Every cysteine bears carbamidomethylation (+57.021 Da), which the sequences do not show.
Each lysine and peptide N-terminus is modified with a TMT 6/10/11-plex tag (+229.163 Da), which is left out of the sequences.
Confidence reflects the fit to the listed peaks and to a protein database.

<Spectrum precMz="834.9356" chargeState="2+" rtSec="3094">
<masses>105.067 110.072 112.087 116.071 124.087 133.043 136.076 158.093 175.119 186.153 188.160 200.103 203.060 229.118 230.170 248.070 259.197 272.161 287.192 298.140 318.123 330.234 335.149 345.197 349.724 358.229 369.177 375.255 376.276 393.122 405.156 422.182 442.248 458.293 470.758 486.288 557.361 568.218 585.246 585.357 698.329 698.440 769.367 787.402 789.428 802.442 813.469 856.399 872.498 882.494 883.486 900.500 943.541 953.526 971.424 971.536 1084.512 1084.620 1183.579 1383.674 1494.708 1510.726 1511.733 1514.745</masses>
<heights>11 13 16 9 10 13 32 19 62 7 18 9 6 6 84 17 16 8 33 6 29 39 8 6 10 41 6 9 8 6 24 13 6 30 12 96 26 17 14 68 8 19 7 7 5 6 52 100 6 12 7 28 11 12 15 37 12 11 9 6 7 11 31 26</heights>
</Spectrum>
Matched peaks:
  112.087 R-17 immonium
  133.043 C(cam) immonium
  136.076 Y immonium
  158.093 y1-17
  175.119 y1
  200.103 internal AQ
  229.118 internal LD
  230.170 cleaved tag
  248.070 internal SC
  259.197 a1
  272.161 internal SAI
  287.192 b1
  318.123 y2-17
  330.234 a2
  335.149 y2
  358.229 b2
  405.156 y3-17
  422.182 y3
  458.293 a3
  486.288 b3
  557.361 a4
  568.218 y4-17
  585.246 y4
  585.357 b4
  698.329 y5
  698.440 b5
  769.367 y6
  813.469 b6
  856.399 y7
  882.494 b7-18
  900.500 b7
  943.541 a8
  953.526 b8-18
  971.424 y8
  971.536 b8
  1084.512 y9
  1084.620 b9
  1183.579 y10
Likeliest peptide: GAQVLDSAIYSCR
Confidence in the match: secure
Precursor mass error: +3.7 ppm | Bond coverage: 12 of 12 | Neutral mass: 1667.857 Da | Residues the ladder does not order: none

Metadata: The sample comes from Mus musculus. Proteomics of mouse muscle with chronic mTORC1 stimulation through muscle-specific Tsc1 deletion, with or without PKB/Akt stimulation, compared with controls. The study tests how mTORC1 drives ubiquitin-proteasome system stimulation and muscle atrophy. Experimental condition: material: skeletal muscle. Digestion was done with trypsin. Analysis was carried out on Q Exactive HF.